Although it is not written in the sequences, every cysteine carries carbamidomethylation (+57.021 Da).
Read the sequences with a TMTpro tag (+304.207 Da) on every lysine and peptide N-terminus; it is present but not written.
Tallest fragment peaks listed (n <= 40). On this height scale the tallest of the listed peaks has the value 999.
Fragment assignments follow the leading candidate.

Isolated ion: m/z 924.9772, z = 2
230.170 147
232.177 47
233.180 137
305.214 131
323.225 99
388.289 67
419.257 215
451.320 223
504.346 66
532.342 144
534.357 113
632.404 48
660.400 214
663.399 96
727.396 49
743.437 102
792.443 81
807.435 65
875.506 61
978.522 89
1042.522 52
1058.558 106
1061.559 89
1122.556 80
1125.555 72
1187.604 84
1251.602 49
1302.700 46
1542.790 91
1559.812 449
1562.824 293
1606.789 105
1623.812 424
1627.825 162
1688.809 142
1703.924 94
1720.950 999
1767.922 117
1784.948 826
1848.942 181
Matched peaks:
- y1 +K, 451.320
- y3 +EM[+15.9949], 727.396
- y5 +WE, 1042.522
- b1 +N, 419.257
- b2 +L, 532.342
- b3 +Q, 660.400
- b4 +M[+15.9949], 807.435
- b6 +WE, 1122.556
- b7 +E, 1251.602
- y2-CH4SO, 534.357
- y3-CH4SO, 663.399
- y4-CH4SO, 792.443
- y5-CH4SO, 978.522
- y6-CH4SO, 1125.555
- b4-CH4SO, 743.437
- b6-CH4SO, 1058.558
- b7-CH4SO, 1187.604
- a2, 504.346
- a3, 632.404
- precursor, 1848.942
- cleaved tag, 305.214
Plausible peptides:
1) NLQM[+15.9949]WEEM[+15.9949]K	99%
Modifications: oxidation on M4 and oxidation on M8
Calculated monoisotopic mass: 1847.9407 Da
Backbone bonds with an ion: 7 of 8
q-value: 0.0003
Order not fixed by the main ion series: W5-E6

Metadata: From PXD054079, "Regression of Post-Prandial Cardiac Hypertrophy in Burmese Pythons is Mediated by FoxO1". The sample was obtained from Python bivittatus. Ventricle lysed in SDS buffer, reduced/alkylated, SP3 digestion with Lys-C/trypsin, TMTpro 16-plex labelling, high-pH reversed-phase fractionation into 12 fractions, nano C18 LC on Q Exactive HF-X, HCD MS2 data-dependent top-15. Experimental condition: material: heart ventricle tissue; mixed: pooled feeding timepoints (TMT multiplex). The digest was prepared with trypsin. Instrument | Q Exactive HF-X. The peak lists were processed by MaxQuant, which moves fragments of known charge to their 1+ m/z.